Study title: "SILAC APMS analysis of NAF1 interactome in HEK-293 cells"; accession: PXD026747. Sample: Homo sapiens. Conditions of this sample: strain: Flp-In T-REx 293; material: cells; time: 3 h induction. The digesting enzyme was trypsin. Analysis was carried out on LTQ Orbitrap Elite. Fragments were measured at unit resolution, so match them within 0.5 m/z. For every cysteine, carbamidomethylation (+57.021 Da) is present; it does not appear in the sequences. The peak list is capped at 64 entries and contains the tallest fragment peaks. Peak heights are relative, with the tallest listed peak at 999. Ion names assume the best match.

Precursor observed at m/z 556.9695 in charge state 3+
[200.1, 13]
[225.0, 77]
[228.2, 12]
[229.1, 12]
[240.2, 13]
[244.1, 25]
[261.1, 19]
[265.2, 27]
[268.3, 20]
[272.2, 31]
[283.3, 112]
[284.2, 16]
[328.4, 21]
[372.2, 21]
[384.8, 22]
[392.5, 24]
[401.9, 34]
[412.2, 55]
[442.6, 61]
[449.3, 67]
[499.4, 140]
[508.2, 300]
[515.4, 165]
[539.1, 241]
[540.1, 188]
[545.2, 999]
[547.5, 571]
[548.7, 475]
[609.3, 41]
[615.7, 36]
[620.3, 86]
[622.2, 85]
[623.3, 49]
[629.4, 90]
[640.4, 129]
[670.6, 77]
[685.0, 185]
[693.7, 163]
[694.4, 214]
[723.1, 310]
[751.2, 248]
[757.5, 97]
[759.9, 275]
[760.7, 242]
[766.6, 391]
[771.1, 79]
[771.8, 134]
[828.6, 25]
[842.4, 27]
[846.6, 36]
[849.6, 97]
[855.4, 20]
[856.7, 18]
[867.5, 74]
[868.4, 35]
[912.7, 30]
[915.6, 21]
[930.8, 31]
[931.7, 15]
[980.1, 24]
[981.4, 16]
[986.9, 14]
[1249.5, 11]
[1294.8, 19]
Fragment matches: 225.0 -> b2; 283.3 -> y2; 401.9 -> y6 2+; 515.4 -> y8 2+; 615.7 -> y10 2+; 620.3 -> b12-H2O 2+; 622.2 -> b7-H2O; 629.4 -> b12 2+; 640.4 -> b7; 670.6 -> y5; 685.0 -> b13-H2O 2+; 693.7 -> b13 2+; 723.1 -> y13 2+; 751.2 -> b14-H2O 2+; 757.5 -> y14-H2O 2+; 759.9 -> b14 2+; 766.6 -> y14 2+; 867.5 -> b9; 868.4 -> b9 13C; 930.8 -> y7; 931.7 -> y7 13C
Top hit: HSGASAEVQK(+4)EEEK(+4)K(+4) - 99%
Mods: a SILAC label on K10, a SILAC label on K14 and a SILAC label on K15 | Precursor error: -0.1 ppm | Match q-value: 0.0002 | Protein: DnaJ homolog subfamily C member 7 (DNAJC7, Q99615) | Location: 413-427 | Neutral mass: 1667.887 Da | Order not fixed by the main ion series: G3-S5, A6-E7